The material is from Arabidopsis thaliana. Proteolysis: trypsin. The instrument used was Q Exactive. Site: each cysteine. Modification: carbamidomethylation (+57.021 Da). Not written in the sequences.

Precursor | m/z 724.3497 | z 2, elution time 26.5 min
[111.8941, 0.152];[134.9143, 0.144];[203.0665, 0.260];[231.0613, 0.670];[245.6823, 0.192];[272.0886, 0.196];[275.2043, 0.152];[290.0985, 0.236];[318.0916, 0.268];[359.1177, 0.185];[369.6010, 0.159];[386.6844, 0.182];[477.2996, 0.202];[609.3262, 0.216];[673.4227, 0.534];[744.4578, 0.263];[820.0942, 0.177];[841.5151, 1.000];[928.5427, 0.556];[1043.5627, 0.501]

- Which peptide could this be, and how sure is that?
  DDSSDSPAPVTTKK, almost certain

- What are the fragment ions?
  275.20 y2+; 477.30 y4+; 673.42 y6+; 744.46 y7+; 841.52 y8+; 928.54 y9+; 1043.56 y10+; 609.33 y12++; 231.06 b2+; 318.09 b3+; 203.07 a2+; 290.10 a3+